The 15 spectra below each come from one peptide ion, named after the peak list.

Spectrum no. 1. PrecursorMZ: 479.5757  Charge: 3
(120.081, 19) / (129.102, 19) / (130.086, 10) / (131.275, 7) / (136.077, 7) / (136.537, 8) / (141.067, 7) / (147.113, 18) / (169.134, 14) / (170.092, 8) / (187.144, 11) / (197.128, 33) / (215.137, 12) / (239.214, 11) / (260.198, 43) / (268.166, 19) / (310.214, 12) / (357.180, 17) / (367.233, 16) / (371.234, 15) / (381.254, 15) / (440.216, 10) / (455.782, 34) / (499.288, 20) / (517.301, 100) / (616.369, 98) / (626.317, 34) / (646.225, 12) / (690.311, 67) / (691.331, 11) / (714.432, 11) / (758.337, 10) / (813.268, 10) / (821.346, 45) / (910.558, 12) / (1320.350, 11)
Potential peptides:
* KM(+15.99)GLEDMVEQLK 90%
Species: Trichoplusia ni | Precursor neutral mass: 1435.705 Da
Ions assigned: 129.10: y1-H2O, 130.09: y1-NH3, 147.11: y1, 260.20: y2, 357.18: internal VEQ, 371.23: y3-NH3, 499.29: y4-H2O, 517.30: y4, 616.37: y5, 626.32: b6-CH4SO, 690.31: b6

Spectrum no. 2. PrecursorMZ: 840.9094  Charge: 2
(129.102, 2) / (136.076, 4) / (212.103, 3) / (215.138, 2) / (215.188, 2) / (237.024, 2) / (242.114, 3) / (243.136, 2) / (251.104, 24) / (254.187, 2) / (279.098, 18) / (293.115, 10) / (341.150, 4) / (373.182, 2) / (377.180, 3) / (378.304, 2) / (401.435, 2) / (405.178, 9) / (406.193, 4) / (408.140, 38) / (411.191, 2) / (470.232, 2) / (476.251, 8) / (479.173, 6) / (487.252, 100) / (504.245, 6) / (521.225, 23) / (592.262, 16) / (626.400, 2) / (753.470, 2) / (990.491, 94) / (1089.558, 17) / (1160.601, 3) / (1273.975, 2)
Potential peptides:
* DYELAVPGSYVPNEK 90%
Precursor neutral mass: 1679.804 Da
Ions assigned: 129.10: y1-H2O, 136.08: imm(Y), 212.10: internal PN, 215.14: internal EL-CO, 242.11: internal PGS, 243.14: internal EL, 251.10: a2, 279.10: b2, 293.12: internal YE, 405.18: internal PGSY, 408.14: b3, 487.25: y4, 504.25: internal PGSYV, 521.23: b4, 592.26: b5, 990.49: y9, 1089.56: y10, 1160.60: y11

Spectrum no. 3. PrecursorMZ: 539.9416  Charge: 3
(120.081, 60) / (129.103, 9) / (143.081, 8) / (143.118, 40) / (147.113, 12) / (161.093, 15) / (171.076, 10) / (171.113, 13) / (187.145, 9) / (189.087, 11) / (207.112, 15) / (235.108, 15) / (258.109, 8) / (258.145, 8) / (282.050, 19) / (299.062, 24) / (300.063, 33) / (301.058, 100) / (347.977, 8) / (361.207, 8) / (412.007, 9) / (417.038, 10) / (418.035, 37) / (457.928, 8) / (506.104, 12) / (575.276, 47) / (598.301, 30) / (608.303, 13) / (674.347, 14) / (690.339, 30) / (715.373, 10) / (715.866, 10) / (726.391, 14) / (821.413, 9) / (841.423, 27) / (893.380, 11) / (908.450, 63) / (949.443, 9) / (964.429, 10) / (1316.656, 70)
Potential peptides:
* STLTSSTVDKPYYR 90%
Species: Trichoplusia ni | Precursor neutral mass: 1616.803 Da
Ions assigned: 161.09: a2, 171.08: b2-H2O, 189.09: b2, 598.30: y4, 608.30: y10^2, 715.37: y12^2, 726.39: y5, 841.42: y6, 1316.66: y11

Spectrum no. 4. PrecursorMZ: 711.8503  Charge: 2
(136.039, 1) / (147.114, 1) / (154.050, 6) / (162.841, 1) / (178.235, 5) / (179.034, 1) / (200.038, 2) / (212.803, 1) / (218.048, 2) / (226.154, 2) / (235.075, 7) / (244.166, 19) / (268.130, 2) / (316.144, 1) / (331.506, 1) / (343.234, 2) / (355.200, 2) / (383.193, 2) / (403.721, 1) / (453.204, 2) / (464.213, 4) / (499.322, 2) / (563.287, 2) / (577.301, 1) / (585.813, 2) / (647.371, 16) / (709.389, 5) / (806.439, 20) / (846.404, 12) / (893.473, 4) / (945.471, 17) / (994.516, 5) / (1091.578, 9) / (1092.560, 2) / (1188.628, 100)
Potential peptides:
* SM(+15.99)PPTSPPPGDVPK 99%
Species: Trichoplusia ni | Precursor neutral mass: 1421.686 Da
Ions assigned: 147.11: y1, 226.15: y2-H2O, 235.08: b2, 244.17: y2, 268.13: b3-CH4SO, 343.23: y3, 355.20: y7^2, 383.19: internal PPTS, 403.72: y8^2, 464.21: internal PPPGD, 563.29: internal PPPGDV, 577.30: internal PPTSPP, 585.81: y12-H2O^2, 709.39: y7, 806.44: y8, 893.47: y9, 994.52: y10, 1091.58: y11, 1188.63: y12

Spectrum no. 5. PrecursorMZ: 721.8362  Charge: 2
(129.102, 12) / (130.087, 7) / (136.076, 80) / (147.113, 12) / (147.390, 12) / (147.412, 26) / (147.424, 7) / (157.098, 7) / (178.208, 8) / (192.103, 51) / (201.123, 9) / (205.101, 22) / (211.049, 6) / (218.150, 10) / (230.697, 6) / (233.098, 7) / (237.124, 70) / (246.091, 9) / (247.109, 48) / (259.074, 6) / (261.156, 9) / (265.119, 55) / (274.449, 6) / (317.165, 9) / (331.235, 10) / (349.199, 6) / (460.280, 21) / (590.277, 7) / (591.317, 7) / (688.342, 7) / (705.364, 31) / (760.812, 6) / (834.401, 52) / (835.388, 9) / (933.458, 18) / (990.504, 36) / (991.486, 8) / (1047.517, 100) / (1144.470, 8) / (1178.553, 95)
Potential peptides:
* YTMGGVENMELAK 99%
Precursor neutral mass: 1441.658 Da
Ions assigned: 129.10: y1-H2O, 130.09: y1-NH3, 136.08: imm(Y), 147.11: y1, 157.10: internal GV, 201.12: y2-NH3, 205.10: internal TM-CO, 218.15: y2, 233.10: internal TM, 237.12: a2, 246.09: internal NM, 247.11: b2-H2O, 265.12: b2, 331.24: y3, 460.28: y4, 591.32: y5, 688.34: y6-NH3, 705.36: y6, 834.40: y7, 933.46: y8, 990.50: y9, 1047.52: y10, 1178.55: y11

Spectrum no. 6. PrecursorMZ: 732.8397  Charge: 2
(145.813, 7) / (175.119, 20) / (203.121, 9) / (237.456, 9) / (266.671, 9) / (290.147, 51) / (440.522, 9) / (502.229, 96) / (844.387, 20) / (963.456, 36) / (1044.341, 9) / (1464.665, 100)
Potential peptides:
* LSEGPHGLGDPDDR 90%
Species: Trichoplusia ni | Precursor neutral mass: 1463.665 Da
Ions assigned: 175.12: y1, 290.15: y2, 502.23: y4, 844.39: y8, 963.46: b10

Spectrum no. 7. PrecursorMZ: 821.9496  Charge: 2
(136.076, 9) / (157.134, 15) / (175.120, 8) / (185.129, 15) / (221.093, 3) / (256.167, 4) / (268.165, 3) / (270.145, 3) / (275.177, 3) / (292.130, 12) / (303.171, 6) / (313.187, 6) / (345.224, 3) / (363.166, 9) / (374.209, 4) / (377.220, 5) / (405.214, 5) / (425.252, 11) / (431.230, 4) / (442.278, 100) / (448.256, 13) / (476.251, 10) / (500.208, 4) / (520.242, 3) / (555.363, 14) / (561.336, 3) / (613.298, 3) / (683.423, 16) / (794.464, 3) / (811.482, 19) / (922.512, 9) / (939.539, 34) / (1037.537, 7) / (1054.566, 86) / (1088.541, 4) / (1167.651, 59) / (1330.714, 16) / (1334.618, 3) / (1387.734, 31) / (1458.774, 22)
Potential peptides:
* ALAGYIDQQQIPGLR 99%
Species: Trichoplusia ni | Precursor neutral mass: 1641.885 Da
Ions assigned: 136.08: imm(Y), 157.13: a2, 175.12: y1, 185.13: b2, 221.09: internal GY, 256.17: b3, 268.17: internal IPG, 292.13: internal AGY, 313.19: b4, 345.22: y3, 405.21: internal LAGY, 425.25: y4-NH3, 442.28: y4, 448.26: a5, 476.25: b5, 500.21: internal DQQQ, 520.24: internal YIDQ, 555.36: y5, 683.42: y6, 811.48: y7, 922.51: y8-NH3, 939.54: y8, 1037.54: y9-NH3, 1054.57: y9, 1088.54: b10, 1167.65: y10, 1330.71: y11, 1387.73: y12, 1458.77: y13

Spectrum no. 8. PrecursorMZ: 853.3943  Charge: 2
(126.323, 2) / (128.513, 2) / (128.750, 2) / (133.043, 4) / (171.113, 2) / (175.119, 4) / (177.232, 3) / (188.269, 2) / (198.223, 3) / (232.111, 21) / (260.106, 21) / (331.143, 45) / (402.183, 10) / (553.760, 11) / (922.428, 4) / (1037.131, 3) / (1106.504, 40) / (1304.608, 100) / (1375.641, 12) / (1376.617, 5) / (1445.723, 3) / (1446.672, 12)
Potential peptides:
* C(+57.02)VAAPTPSSSGASGSVDR 90%
Species: Trichoplusia ni | Precursor neutral mass: 1704.774 Da
Ions assigned: 133.04: a1, 171.11: internal VA, 175.12: y1, 232.11: a2, 260.11: b2, 331.14: b3, 402.18: b4, 553.76: y12^2, 922.43: y10, 1106.50: y12, 1304.61: y14, 1375.64: y15, 1446.67: y16

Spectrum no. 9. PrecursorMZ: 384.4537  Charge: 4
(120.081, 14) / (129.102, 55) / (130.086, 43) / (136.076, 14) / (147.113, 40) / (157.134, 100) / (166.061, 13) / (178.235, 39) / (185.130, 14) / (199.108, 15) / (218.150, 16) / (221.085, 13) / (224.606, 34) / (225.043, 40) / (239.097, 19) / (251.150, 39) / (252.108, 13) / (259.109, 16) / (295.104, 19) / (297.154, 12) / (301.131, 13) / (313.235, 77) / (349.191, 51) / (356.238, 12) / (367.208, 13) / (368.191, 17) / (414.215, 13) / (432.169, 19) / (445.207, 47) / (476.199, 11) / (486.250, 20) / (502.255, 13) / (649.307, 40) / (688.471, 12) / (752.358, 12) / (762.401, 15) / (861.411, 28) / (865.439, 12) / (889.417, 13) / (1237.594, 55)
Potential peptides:
* ALLHNSHLYHMAK 99%
Species: Trichoplusia ni | Precursor neutral mass: 1533.786 Da
Ions assigned: 129.10: y1-H2O, 130.09: y1-NH3, 136.08: imm(Y), 147.11: y1, 157.13: a2, 185.13: b2, 218.15: y2, 349.19: y3, 414.22: internal HLY, 432.17: internal YHM, 476.20: internal HNSH, 486.25: y4, 649.31: y5, 762.40: y6, 1237.59: y10

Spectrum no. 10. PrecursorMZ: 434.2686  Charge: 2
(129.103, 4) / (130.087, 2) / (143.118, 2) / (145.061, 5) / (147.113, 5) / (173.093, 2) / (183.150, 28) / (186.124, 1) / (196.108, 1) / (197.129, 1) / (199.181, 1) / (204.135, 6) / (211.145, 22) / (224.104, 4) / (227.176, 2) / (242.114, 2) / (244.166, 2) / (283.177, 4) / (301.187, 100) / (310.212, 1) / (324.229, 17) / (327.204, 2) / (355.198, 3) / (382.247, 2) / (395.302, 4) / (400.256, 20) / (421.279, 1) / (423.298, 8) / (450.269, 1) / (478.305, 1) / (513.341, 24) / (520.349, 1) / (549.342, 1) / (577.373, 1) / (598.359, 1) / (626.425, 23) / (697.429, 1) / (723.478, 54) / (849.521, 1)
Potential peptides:
* GSPLIVPGK 99%
Species: Trichoplusia ni | Precursor neutral mass: 866.523 Da
Ions assigned: 129.10: y1-H2O, 130.09: y1-NH3, 145.06: b2, 147.11: y1, 183.15: internal PL-CO, 186.12: y2-H2O, 197.13: internal VP, 199.18: internal LI-CO, 204.14: y2, 211.15: internal PL, 224.10: b3-H2O, 227.18: internal LI, 242.11: b3, 283.18: y3-H2O, 301.19: y3, 310.21: internal IVP, 324.23: internal PLI, 327.20: a4, 355.20: b4, 382.25: y4-H2O, 400.26: y4, 423.30: internal PLIV, 450.27: b5-H2O, 513.34: y5, 520.35: internal PLIVP, 549.34: b6-H2O, 577.37: internal PLIVPG, 626.43: y6, 723.48: y7

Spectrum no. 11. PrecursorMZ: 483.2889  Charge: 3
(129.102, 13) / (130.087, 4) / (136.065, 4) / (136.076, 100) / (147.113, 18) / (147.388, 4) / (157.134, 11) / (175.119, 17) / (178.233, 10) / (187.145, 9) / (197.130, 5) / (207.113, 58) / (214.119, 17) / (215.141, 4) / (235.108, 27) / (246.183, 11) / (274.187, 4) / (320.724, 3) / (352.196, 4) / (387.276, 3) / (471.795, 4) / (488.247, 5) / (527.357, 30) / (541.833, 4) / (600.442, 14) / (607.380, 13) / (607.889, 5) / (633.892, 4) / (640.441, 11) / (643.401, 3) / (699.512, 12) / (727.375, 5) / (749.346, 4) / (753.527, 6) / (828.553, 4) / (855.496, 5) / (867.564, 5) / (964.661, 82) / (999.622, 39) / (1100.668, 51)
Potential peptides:
* YALTGNEVLKIVK 99%
Precursor neutral mass: 1446.845 Da
Ions assigned: 129.10: y1-H2O, 130.09: y1-NH3, 136.08: imm(Y), 147.11: y1, 207.11: a2, 235.11: b2, 246.18: y2, 471.80: y8^2, 488.25: b5-H2O, 541.83: y10-H2O^2, 600.44: y5, 607.38: y11^2, 633.89: y12-H2O^2, 699.51: y6, 749.35: b7, 828.55: y7, 999.62: y9, 1100.67: y10

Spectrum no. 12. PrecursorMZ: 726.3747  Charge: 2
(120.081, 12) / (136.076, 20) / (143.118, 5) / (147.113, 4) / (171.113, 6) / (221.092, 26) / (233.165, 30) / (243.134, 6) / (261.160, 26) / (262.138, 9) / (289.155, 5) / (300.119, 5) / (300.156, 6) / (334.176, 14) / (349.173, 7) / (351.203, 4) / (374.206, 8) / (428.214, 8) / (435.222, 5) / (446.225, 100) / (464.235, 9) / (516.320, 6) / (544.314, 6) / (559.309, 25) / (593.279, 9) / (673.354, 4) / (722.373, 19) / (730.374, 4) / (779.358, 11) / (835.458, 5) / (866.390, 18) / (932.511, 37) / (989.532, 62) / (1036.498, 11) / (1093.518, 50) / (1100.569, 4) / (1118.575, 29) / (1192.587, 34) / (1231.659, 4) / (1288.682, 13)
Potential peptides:
* YGLEGPLYLPSDK 99%
Precursor neutral mass: 1450.735 Da
Ions assigned: 136.08: imm(Y), 143.12: internal GL-CO, 147.11: y1, 171.11: internal GL, 221.09: b2, 243.13: internal LE, 262.14: y2, 300.12: internal PSD, 300.16: internal GLE, 334.18: b3, 349.17: y3, 374.21: internal PLY, 428.21: y4-H2O, 446.23: y4, 559.31: y5, 722.37: y6, 730.37: b7, 835.46: y7, 932.51: y8, 989.53: y9, 1100.57: y10-H2O, 1118.58: y10, 1231.66: y11, 1288.68: y12

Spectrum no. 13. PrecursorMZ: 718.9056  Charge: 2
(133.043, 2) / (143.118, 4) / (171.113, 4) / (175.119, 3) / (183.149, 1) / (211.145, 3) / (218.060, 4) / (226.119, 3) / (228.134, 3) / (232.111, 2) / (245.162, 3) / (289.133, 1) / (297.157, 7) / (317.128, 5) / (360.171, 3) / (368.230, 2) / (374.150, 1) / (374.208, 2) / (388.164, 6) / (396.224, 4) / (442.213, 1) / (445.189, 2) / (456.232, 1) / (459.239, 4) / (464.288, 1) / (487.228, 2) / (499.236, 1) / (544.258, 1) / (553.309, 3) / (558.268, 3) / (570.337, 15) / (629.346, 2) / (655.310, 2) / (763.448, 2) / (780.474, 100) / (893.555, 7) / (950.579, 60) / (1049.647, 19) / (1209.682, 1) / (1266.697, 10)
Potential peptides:
* AVGC(+57.02)VGLPLPGVAAR 99%
Species: Trichoplusia ni | Precursor neutral mass: 1435.797 Da
Ions assigned: 133.04: imm(C(cam)), 143.12: a2, 171.11: b2, 175.12: y1, 183.15: internal LP-CO, 211.15: internal LP, 218.06: internal GC(+57.02), 228.13: b3, 317.13: internal VGC(+57.02), 360.17: a4, 374.15: internal GC(+57.02)VG, 388.16: b4, 396.22: internal PGVAA, 459.24: a5, 464.29: internal PLPGV, 487.23: b5, 544.26: b6, 553.31: y6-NH3, 570.34: y6, 763.45: y8-NH3, 780.47: y8, 893.56: y9, 950.58: y10, 1049.65: y11, 1209.68: y12, 1266.70: y13

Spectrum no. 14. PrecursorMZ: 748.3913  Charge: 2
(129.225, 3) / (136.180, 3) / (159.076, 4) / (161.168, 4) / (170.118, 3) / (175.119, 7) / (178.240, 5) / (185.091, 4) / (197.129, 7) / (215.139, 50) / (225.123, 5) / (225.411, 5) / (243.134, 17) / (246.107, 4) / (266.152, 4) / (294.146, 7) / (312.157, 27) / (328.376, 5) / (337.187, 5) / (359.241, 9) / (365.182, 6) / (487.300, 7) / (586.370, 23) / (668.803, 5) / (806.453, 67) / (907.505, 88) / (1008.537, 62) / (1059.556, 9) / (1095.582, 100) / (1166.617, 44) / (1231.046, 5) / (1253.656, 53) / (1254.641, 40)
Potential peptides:
* ELSASTTGYVQALR 99%
Species: Trichoplusia ni | Precursor neutral mass: 1494.768 Da
Ions assigned: 159.08: internal SA, 175.12: y1, 215.14: a2, 225.12: b2-H2O, 243.13: b2, 246.11: internal SAS, 312.16: b3-H2O, 359.24: y3, 487.30: y4, 586.37: y5, 806.45: y7, 907.51: y8, 1095.58: y10, 1166.62: y11, 1253.66: y12

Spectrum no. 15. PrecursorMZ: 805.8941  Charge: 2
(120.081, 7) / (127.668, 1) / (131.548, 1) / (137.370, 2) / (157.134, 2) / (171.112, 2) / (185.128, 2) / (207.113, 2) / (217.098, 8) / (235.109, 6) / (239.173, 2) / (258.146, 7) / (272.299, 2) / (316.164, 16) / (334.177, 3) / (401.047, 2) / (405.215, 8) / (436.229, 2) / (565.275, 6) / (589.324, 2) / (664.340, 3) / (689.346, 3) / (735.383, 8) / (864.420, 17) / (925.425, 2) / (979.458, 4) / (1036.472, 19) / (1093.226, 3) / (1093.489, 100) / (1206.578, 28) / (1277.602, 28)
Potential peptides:
* FSVALGGDEAVENFR 99%
Species: Trichoplusia ni | Precursor neutral mass: 1609.774 Da
Ions assigned: 120.08: imm(F), 157.13: internal AL-CO, 171.11: internal VA, 185.13: internal AL, 207.11: a2, 217.10: b2-H2O, 235.11: b2, 258.15: internal SVA, 316.16: b3-H2O, 334.18: b3, 405.22: b4, 436.23: y3, 565.28: y4, 664.34: y5, 735.38: y6, 864.42: y7, 979.46: y8, 1036.47: y9, 1093.49: y10, 1206.58: y11, 1277.60: y12

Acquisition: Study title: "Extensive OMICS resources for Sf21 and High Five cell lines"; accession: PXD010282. Species in the dataset: Spodoptera frugiperda and Trichoplusia ni. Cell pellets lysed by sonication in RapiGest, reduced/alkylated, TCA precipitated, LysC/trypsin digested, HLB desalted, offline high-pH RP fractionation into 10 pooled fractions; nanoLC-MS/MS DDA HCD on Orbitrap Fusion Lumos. The protease used was trypsin. Note that fragments of known charge are reported as if singly charged.